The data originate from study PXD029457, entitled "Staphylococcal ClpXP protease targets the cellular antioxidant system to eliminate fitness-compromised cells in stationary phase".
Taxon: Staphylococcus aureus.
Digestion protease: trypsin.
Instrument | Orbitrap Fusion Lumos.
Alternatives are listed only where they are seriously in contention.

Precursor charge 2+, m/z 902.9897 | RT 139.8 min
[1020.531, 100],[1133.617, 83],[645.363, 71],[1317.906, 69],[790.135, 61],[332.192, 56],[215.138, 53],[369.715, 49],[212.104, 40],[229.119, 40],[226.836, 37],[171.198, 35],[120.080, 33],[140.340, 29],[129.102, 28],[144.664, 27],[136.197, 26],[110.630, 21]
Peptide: IDTQTLLDFLAELANK, probability 90%
Modified residues: none
Monoisotopic mass: 1803.9618 Da
Precursor mass error: +1.7 ppm
Matched intensity: 54%
Backbone bonds with an ion: 5 of 15
Fragment matches: 120.080 Imm-F | 129.102 y1-H2O | 215.138 internal-TL | 229.119 b2 | 332.192 y3 | 645.363 y6 | 1020.531 y9 | 1133.617 y10